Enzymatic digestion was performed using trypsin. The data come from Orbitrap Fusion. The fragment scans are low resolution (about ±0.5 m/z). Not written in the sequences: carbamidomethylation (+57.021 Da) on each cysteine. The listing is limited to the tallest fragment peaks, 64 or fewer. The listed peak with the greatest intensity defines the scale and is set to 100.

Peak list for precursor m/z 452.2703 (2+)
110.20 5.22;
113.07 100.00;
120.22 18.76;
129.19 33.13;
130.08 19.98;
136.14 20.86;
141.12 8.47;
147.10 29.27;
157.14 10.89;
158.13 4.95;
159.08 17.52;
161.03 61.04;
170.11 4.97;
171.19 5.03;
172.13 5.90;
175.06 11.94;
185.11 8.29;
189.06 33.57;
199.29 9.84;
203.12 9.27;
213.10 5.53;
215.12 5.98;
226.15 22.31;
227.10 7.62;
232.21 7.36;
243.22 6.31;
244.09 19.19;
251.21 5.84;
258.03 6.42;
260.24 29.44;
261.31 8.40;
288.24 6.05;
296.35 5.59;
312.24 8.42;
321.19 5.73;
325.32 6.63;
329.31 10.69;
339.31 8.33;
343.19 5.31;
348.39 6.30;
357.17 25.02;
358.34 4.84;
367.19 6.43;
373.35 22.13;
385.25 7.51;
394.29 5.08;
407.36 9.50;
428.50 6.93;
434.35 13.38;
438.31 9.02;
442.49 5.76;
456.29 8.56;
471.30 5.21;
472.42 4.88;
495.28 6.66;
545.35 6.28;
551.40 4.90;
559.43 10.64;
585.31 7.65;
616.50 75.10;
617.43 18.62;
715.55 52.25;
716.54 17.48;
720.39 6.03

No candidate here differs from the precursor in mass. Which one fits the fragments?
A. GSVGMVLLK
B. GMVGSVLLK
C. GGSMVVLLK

B; GMVGSVLLK. Ion types: b and y; matched: 5 for A, 10 for B and 4 for C.

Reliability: very strong
Assigned peaks: y6 at 616.50, a2 at 161.03, y7 at 715.55, b2 at 189.06, y1-H2O at 129.19, y2 at 260.24, y1 at 147.10, y3 at 373.35, y6 iso1 at 617.43, y7 iso1 at 716.54, y5 at 559.43, y2-NH3 at 243.22, b3 at 288.24, b2-H2O at 171.19